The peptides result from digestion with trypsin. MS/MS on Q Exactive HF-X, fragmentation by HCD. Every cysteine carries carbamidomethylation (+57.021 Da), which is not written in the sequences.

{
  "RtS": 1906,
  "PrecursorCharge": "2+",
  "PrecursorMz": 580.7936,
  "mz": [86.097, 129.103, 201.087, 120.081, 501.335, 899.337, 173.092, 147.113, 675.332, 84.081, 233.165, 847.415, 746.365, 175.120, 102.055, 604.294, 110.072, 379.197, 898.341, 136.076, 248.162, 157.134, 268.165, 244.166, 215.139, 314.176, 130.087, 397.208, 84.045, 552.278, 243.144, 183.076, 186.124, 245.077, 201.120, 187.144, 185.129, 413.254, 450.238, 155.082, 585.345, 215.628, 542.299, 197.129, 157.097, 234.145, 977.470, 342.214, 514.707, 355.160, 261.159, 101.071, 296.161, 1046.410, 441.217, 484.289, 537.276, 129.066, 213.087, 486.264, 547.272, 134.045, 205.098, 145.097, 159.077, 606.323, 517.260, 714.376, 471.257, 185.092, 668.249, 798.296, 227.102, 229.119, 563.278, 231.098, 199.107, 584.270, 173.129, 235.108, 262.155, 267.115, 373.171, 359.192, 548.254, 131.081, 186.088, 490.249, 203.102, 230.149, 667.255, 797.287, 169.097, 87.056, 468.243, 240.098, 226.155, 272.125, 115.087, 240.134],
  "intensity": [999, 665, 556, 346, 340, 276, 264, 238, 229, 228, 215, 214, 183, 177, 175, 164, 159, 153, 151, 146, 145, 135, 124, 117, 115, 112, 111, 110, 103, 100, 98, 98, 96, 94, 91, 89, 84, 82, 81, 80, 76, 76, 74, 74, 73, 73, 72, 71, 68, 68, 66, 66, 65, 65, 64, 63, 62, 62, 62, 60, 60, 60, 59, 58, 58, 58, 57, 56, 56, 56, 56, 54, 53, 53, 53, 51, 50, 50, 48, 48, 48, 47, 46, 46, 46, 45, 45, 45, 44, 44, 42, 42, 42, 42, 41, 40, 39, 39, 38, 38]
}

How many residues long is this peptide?
Residues: 12.

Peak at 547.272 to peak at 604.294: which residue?
Observed 57.022, residue mass 57.021, matched to glycine (G).

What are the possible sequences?
EAITAAGGKVED
Reliability: 0.99
Next best: none found

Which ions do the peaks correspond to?
84.05 -> imm E-H2O, 84.08 -> imm K-NH3, 86.10 -> imm L/I, 102.06 -> a1, 134.05 -> y1, 173.09 -> a2, 183.08 -> b2-H2O, 186.09 -> int AGG, 201.09 -> b2, 243.14 -> int GGK, 245.08 -> y2-H2O, 296.16 -> b3-H2O, 342.21 -> int GGKV, 397.21 -> b4-H2O, 468.24 -> b5-H2O, 490.25 -> y4, 547.27 -> y5, 604.29 -> y6, 675.33 -> y7, 746.37 -> y8, 847.42 -> y9

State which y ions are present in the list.
y1, y4, y5, y6, y7, y8 and y9.

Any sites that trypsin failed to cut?
The enzyme failed to cut after K9, giving a count of 1.